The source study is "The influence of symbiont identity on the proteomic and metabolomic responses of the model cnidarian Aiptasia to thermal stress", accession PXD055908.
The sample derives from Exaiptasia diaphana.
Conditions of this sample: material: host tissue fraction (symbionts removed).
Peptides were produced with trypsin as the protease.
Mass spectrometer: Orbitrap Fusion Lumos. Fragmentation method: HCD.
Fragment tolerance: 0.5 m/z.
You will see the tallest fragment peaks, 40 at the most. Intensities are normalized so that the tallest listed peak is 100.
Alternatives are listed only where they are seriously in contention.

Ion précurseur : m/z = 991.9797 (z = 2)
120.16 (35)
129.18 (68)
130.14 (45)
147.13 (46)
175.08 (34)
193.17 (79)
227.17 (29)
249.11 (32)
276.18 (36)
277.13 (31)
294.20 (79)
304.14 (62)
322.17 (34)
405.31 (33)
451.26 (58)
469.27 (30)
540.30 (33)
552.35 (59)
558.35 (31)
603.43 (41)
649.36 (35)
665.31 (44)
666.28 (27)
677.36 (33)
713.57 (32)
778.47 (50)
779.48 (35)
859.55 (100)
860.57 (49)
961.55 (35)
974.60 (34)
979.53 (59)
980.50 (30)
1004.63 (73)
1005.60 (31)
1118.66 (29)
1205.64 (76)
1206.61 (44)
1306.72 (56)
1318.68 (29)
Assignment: (+57.02)-YTFAHTSNPELLEEFK 0.70
Neutral mass: 1981.945 Da
Identified fragments:
147.13 → y1 +K
552.35 → y4 +EEF
665.31 → y5 +L
778.47 → y6 +L
1004.63 → y8 +PE
1118.66 → y9 +N
1205.64 → y10 +S
1306.72 → y11 +T
322.17 → b2 +(+57.02)-YT
469.27 → b3 +F
540.30 → b4 +A
677.36 → b5 +H
979.53 → b8 +TSN
1318.68 → b11 +PEL
129.18 → y1-H2O
276.18 → y2-H2O
304.14 → b2-H2O
451.26 → b3-H2O
193.17 → a1
649.36 → a5
294.20 → y2 or a2
603.43 → y10++ or b10++
120.16 → imm(F)
980.50 → b8 13C
1005.60 → y8 13C
1206.61 → y10 13C